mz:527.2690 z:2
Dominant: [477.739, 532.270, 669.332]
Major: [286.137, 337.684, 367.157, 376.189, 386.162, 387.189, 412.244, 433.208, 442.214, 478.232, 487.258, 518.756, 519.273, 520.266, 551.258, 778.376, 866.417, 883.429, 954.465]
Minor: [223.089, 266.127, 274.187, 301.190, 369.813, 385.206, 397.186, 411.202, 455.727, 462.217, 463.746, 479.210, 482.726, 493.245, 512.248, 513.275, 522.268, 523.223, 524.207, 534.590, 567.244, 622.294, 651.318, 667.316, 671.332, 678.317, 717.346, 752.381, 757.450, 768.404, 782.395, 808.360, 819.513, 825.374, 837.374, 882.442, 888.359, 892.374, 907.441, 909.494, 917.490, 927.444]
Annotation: y4 532.270, y5 669.332, y6 768.404, y7 883.429, y7 2+ 442.214, y8 954.465, y8 2+ 477.739, b3 286.137, b4 385.206, b5 522.268, b7 778.376, b8 907.441, y3-NH3 387.189, y5-H2O 651.318, y6-NH3 2+ 376.189, y7-NH3 866.417, y7-H2O 2+ 433.208, prec-NH3 2+ 518.756, int. HQ 266.127, int. HQQE 523.223
Candidates:
#1 VADVHQQEK (confidence 99%)
Molecular formula: C44H72N14O16
Monoisotopic mass: 1052.5251 Da
Matched intensity: 52%
Bonds covered: 7 of 8
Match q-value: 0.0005
Residues the ladder does not order: none

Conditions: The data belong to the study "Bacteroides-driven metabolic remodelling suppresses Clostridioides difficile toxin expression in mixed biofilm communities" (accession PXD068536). Taxonomy: Phocaeicola dorei CL02T00C15. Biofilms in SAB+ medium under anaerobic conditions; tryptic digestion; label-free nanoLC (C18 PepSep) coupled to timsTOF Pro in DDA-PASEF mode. Peptides were produced with trypsin as the protease. Spectrometer: timsTOF Pro.